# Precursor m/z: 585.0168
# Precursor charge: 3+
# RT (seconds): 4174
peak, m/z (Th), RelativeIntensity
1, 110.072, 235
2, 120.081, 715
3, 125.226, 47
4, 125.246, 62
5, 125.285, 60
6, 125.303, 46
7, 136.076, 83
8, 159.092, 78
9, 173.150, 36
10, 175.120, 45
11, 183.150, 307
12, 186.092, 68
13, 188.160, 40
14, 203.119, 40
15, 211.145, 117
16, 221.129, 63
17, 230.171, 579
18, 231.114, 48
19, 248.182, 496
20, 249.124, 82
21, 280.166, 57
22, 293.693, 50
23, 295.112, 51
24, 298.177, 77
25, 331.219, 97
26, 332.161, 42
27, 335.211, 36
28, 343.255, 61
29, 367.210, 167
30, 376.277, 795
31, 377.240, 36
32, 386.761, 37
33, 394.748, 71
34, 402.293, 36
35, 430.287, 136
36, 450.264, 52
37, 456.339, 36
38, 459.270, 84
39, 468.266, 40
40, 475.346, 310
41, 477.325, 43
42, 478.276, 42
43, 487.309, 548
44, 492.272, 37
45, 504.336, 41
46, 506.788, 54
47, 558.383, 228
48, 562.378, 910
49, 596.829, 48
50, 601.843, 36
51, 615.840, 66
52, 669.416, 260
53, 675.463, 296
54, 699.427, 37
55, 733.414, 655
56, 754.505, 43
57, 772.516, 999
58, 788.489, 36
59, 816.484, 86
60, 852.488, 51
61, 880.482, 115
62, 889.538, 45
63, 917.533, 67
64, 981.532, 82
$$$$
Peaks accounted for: 376.28 = y1 +K(tmt), 475.35 = y2 +V, 562.38 = y3 +S, 675.46 = y4 +L, 772.52 = y5 +P, 386.76 = y5^2, 331.22 = b1 +(tmt)-T, 430.29 = b2 +V, 487.31 = b3 +G, 733.41 = b5 +VM(ox), 880.48 = b6 +F, 981.53 = b7 +T, 754.51 = y5-H2O, 669.42 = b5-CH4SO, 816.48 = b6-CH4SO, 917.53 = b7-CH4SO, 402.29 = a2, 852.49 = a6, 183.15 = int(PL-CO), 211.15 = int(PL), 221.13 = int(FT-CO), 231.11 = int(FT-H2O), 249.12 = int(FT), 280.17 = int(PLS-H2O), 295.11 = int(M(ox)F), 298.18 = int(PLS), 120.08 = Imm-F, 230.17 = cleaved tag
Candidate sequences:
  (tmt)-TVGVM(ox)FTPLSVK(tmt): 0.99
PTMs: a TMT 6/10/11-plex tag on the N-terminus, oxidation on M5 and a TMT 6/10/11-plex tag on K12
Mass error: +1.4 ppm
Share of listed intensity explained: 74%
Cleavages seen: 10 of 11
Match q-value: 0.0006
Protein: Eukaryotic translation initiation factor 3 subunit F (EIF3F, A0A8C5B2C9)
Residues: 199-210
Stretches of unproven order: V4-M5

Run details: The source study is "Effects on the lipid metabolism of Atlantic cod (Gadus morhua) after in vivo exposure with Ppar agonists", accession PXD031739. Material from Gadus morhua was analysed. Sample conditions: material: liver. The protease used was trypsin. Recorded with HCD fragmentation (instrument: Q Exactive).